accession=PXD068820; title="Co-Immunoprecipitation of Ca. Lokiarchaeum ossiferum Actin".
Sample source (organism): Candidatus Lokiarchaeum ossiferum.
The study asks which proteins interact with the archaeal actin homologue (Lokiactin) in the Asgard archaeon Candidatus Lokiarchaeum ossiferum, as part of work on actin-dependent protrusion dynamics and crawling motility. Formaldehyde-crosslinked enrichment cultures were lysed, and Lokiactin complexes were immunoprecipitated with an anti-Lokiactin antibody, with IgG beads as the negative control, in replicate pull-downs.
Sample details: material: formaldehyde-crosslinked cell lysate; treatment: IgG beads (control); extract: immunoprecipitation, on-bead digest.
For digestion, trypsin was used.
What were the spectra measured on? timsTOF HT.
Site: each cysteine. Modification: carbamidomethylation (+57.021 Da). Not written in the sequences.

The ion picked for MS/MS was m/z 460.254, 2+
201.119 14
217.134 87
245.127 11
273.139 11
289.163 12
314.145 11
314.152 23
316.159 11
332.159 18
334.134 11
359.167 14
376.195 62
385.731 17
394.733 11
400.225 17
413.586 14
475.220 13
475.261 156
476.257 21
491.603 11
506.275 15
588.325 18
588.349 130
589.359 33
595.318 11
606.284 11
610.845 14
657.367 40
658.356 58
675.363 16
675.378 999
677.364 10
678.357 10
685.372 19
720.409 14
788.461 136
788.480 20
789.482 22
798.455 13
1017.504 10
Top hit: MLSIVPLM[+15.9949] - about even; else MLSIVP[+15.9949]LM - about even
Source protein: Isocitrate dehydrogenase (NADP(+)) (NEF87_000071, A0ABY6HMJ4)
Organism: Candidatus Lokiarchaeum
Precursor neutral mass: 918.493 Da
Fragment assignments for the leading candidate:
201.119 14 none
217.134 87 a2
245.127 11 b2
273.139 11 none
289.163 12 none
314.145 11 none
314.152 23 b3-H2O
316.159 11 none
332.159 18 b3
334.134 11 none
359.167 14 none
376.195 62 y3
385.731 17 none
394.733 11 none
400.225 17 none
413.586 14 none
475.220 13 none
475.261 156 y4
476.257 21 none
491.603 11 none
506.275 15 none
588.325 18 none
588.349 130 y5
589.359 33 none
595.318 11 none
606.284 11 none
610.845 14 none
657.367 40 y6-H2O
658.356 58 none
675.363 16 none
675.378 999 y6
677.364 10 none
678.357 10 none
685.372 19 none
720.409 14 none
788.461 136 y7
788.480 20 none
789.482 22 none
798.455 13 none
1017.504 10 none